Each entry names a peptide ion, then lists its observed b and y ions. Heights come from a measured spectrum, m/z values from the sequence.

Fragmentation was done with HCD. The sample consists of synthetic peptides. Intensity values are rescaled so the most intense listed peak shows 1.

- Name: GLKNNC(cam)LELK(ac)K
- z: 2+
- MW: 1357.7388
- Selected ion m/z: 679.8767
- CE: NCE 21
147.113=0.24 = y1
171.113=0.02 = b2
299.208=0.13 = b3
317.218=0.24 = y2
413.251=0.12 = b4
430.302=0.24 = y3
527.294=0.07 = b5
559.345=0.14 = y4
594.824=1.00 = y9++
606.824=0.14 = b10++
651.366=0.09 = y10++
672.429=0.08 = y5
687.324=0.07 = b6
800.408=0.10 = b7
832.460=0.11 = y6
929.451=0.19 = b8
946.503=0.24 = y7
1042.535=0.21 = b9
1060.546=0.77 = y8
1188.641=0.07 = y9
1212.641=0.28 = b10
END

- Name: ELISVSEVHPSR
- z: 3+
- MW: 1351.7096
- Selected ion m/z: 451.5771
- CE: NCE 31
175.119=0.23 = y1
243.134=0.38 = b2
248.635=0.15 = y4++
262.151=0.04 = y2
298.169=0.12 = y5++
356.218=0.01 = b3
359.204=0.98 = y3
362.690=0.07 = y6++
406.206=1.00 = y7++
455.741=0.41 = y8++
496.263=0.66 = y4
499.257=0.89 = y9++
555.799=0.20 = y10++
595.331=0.33 = y5
724.374=0.21 = y6
811.406=0.80 = y7
910.474=0.07 = y8
997.506=0.09 = y9
END

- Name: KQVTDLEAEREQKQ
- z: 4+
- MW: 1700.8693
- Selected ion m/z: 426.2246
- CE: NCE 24
147.076=0.42 = y1
229.142=0.02 = b4++
257.161=0.02 = b2
275.171=0.05 = y2
286.656=0.02 = b5++
296.823=0.02 = y7+++
343.198=0.02 = b6++
344.690=0.04 = y5++
356.229=0.16 = b3
377.532=0.08 = y9+++
403.230=0.04 = y3
409.212=0.13 = y6++
444.730=1.00 = y7++
457.277=0.07 = b4
509.252=0.92 = y8++
519.274=0.05 = b13+++
532.273=0.01 = y4
565.794=0.21 = y9++
572.304=0.79 = b5
623.307=0.12 = y10++
673.831=0.01 = y11++
685.388=0.21 = b6
688.374=0.01 = y5
814.430=0.02 = b7
END